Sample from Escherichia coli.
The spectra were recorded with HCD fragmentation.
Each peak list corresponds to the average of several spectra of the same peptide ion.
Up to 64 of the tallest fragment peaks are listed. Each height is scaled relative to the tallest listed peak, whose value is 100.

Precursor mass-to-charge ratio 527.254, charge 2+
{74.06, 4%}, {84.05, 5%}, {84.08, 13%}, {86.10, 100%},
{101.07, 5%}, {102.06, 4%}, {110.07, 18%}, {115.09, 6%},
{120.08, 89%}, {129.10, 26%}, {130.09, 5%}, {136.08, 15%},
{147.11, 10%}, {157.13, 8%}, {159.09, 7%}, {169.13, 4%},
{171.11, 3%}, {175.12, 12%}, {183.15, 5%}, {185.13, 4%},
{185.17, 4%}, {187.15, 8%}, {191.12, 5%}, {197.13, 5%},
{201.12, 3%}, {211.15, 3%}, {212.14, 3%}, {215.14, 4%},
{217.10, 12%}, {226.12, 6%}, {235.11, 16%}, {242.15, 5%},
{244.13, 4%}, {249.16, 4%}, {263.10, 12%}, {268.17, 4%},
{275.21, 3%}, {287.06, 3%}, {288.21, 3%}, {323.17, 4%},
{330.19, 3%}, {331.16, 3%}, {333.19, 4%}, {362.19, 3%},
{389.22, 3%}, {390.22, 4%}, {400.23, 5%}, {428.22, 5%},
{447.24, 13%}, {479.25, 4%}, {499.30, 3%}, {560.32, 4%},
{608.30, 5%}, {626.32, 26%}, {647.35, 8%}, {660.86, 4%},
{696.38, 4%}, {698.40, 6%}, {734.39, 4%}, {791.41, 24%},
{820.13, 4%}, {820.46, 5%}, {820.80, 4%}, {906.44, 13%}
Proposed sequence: FDGSSIGGWK, very strong
Cleavages seen: 9 of 9
Source protein: Glutamine synthetase (glnA, P0A9C5)
Organism: Escherichia coli
Order not shown by the fragments: none
Fragment annotation: 147.11: y1 | 333.19: y2 | 390.22: y3 | 447.24: y4 | 560.32: y5 | 647.35: y6 | 734.39: y7 | 791.41: y8 | 906.44: y9 | 263.10: b2 | 129.10: y1-H2O | 130.09: y1-NH3 | 235.11: a2 | 171.11: internal IG | 201.12: internal SI | 84.08: imm(K-NH3) | 86.10: imm(L/I) | 120.08: imm(F) | 159.09: imm(W)